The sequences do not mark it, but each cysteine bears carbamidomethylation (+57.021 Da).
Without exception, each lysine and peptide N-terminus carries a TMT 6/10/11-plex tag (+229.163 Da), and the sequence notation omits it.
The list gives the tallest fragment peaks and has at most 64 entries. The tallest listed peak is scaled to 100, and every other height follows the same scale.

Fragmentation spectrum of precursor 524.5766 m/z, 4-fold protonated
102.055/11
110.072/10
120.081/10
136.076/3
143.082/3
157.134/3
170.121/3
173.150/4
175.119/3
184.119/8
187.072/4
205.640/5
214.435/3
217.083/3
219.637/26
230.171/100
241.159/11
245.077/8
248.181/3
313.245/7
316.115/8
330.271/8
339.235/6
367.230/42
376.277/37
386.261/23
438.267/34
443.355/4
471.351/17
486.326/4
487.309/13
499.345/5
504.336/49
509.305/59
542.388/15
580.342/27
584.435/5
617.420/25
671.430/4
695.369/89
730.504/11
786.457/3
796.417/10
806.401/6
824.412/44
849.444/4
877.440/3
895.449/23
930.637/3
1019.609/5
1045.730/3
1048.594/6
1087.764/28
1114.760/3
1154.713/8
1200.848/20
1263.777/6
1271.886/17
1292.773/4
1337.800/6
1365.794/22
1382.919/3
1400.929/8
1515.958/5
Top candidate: HAAADEALKILQK - 0.99
Modified residues: only the fixed ones | Elemental formula: C86[13C]12H166N21[15N]3O25 | Precursor mass error: +0.2 ppm | Share of listed intensity explained: 86% | Backbone bonds with an ion: 12 of 12 | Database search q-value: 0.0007 | Protein: NF-kappa-B-repressing factor (NKRF, O15226) | Neutral mass: 2094.277 Da | Residues whose order the peaks leave open: none
Marked peaks:
376.277 → y1
504.336 → y2
617.420 → y3
730.504 → y4
1087.764 → y5
1200.848 → y6
1271.886 → y7
1400.929 → y8
1515.958 → y9
367.230 → b1
184.119 → b1++
438.267 → b2
219.637 → b2++
509.305 → b3
580.342 → b4
695.369 → b5
824.412 → b6
895.449 → b7
1365.794 → b9
486.326 → y2-H2O
487.309 → y2-NH3
1382.919 → y8-H2O
806.401 → b6-H2O
877.440 → b7-H2O
339.235 → a1
796.417 → a6
1337.800 → a9
143.082 → int(AA)
187.072 → int(AD)
217.083 → int(DE-CO)
245.077 → int(DE)
316.115 → int(ADE)
443.355 → int(LK-CO)
471.351 → int(LK)
542.388 → int(ALK)
584.435 → int(LKI)
671.430 → int(EALK)
102.055 → E immonium
110.072 → H immonium
230.171 → tag ion

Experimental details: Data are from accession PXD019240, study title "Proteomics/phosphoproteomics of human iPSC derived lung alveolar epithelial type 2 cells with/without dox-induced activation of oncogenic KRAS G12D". Sample: Homo sapiens. Experimental condition: strain: iPSC line with NKX2-1 GFP and SFTPC tdTomato reporters; material: iPSC-derived alveolar epithelial type 2 cells; genotype: doxycycline-inducible KRAS G12D in AAVS1; extract: whole proteome; tmt mix: doxycycline vs vehicle. Protein digestion was performed with trypsin. Tandem mass spectra were obtained on Q Exactive HF-X. Fragment m/z values are singly charged equivalents where a charge could be assigned, and as recorded otherwise.